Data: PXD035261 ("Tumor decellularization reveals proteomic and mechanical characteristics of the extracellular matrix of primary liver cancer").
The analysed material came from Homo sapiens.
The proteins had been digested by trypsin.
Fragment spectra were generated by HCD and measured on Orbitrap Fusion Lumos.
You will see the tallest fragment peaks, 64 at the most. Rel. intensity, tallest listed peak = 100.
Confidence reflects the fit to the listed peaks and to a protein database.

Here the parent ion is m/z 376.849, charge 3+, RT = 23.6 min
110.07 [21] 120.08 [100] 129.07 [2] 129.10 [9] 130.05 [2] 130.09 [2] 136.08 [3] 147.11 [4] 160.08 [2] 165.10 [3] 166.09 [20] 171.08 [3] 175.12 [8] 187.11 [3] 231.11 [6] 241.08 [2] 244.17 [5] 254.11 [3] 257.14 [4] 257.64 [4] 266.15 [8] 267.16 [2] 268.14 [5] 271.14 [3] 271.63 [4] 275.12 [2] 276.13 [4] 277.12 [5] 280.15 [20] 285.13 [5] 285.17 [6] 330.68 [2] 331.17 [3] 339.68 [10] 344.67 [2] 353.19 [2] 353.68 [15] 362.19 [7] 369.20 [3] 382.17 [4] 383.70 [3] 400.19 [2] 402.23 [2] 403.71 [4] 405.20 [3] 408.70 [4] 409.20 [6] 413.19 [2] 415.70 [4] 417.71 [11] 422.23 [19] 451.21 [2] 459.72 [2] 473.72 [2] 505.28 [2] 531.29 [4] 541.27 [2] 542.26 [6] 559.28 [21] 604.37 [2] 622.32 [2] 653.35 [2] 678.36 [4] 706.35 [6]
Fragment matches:
imm H 110.07
imm F 120.08
y1 166.09
internal HF-CO 257.14
b2-H2O 267.16
b2-NH3 268.14
b4-H2O++ 271.14
b4-NH3++ 271.63
internal HH 275.12
internal FQ 276.13
y2-H2O 277.12
b4++ 280.15
internal HF 285.13
b2 285.17
b5-H2O++ 344.67
b5++ 353.68
b3-NH3 405.20
b6-H2O++ 408.70
b6-NH3++ 409.20
internal HFQ 413.19
b6++ 417.71
b3 422.23
b7-NH3++ 473.72
a4 531.29
b4-H2O 541.27
b4-NH3 542.26
b4 559.28
a5 678.36
b5 706.35
Interpretation: QRHHFQEF
Confidence in the match: near certain, 99%
Lower-ranked matches: none
Modified residues: none | Formula: C51H69N17O13 | Calculated mass: 1127.5261 Da | Matched intensity: 71% | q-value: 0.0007 | Observed mass: 1127.525 Da | Cleavage: one end was not made by the enzyme | Stretches of unproven order: Q1-R2